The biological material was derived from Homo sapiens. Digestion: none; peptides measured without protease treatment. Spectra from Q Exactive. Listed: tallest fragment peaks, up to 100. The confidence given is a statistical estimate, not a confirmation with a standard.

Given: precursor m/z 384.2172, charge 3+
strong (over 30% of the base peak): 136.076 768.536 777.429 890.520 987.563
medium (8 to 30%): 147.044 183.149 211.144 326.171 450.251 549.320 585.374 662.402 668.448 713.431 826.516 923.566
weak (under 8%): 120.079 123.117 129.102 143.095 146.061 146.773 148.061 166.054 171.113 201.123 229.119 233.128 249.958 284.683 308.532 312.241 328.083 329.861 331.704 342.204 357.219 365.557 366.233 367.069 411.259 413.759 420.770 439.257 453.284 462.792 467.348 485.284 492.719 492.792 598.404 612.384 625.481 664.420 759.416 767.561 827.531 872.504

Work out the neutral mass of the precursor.
Evaluating 3 × (m/z − 1.00728) gives 1149.630 Da.

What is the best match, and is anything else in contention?
YPLDIVRKM(+15.99)
Match confidence: 0.99

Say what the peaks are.
136.076 = immonium Y; 166.054 = y1; 183.149 = int. PL-CO; 201.123 = int. LD-CO; 211.144 = int. PL; 229.119 = int. LD; 233.128 = a2; 326.171 = int. PLD; 329.861 = y8^3; 331.704 = y5^2; 342.204 = int. LDI; 439.257 = int. PLDI; 450.251 = y3; 485.284 = y8-H2O^2; 549.320 = y4; 598.404 = y5-CH4SO; 662.402 = y5; 713.431 = y6-CH4SO; 759.416 = y6-H2O; 777.429 = y6; 826.516 = y7-CH4SO; 872.504 = y7-H2O; 890.520 = y7; 923.566 = y8-CH4SO; 987.563 = y8